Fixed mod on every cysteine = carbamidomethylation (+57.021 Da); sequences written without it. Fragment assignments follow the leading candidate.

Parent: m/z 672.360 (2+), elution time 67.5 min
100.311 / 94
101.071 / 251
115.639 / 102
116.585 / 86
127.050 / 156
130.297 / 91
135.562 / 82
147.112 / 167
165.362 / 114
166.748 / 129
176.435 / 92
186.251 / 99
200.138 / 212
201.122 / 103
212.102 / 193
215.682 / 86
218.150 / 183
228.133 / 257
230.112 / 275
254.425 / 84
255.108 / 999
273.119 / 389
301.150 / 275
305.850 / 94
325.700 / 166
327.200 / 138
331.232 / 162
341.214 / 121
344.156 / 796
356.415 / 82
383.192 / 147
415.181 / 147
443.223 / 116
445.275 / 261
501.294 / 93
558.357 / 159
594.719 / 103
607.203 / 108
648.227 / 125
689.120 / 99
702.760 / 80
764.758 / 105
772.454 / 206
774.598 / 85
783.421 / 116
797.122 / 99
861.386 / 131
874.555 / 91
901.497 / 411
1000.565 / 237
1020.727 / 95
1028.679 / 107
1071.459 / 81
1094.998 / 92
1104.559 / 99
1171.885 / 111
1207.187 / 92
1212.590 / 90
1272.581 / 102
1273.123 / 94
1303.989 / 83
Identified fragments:
| m/z | ion |
|---|---|
| 147.11 | y1 +K |
| 218.15 | y2 +A |
| 331.23 | y3 +I |
| 445.28 | y4 +N |
| 558.36 | y5 +L |
| 772.45 | y7 +DV |
| 901.50 | y8 +E |
| 1000.57 | y9 +V |
| 273.12 | b2 +[+43.0058]-TQ |
| 344.16 | b3 +A |
| 443.22 | b4 +V |
| 200.14 | y2-H2O |
| 201.12 | y2-NH3 |
| 255.11 | b2-H2O |
| 228.13 | int. LN |
| 327.20 | int. VLN |
| 341.21 | int. LNI |
| 415.18 | int. AVED |
| 101.07 | imm(Q) |
Peptide: [+43.0058]-TQAVEDVLNIAK
Confidence in the match: confident
Other candidates: none found
Theoretical neutral mass: 1342.7092 Da
Protein: NAD kinase 2, mitochondrial (NADK2, Q4G0N4)
Residues: 328-339
Taxon: Homo sapiens
Neutral mass: 1342.705 Da

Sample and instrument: Sampled organism(s): Homo sapiens. Dissociation method: HCD.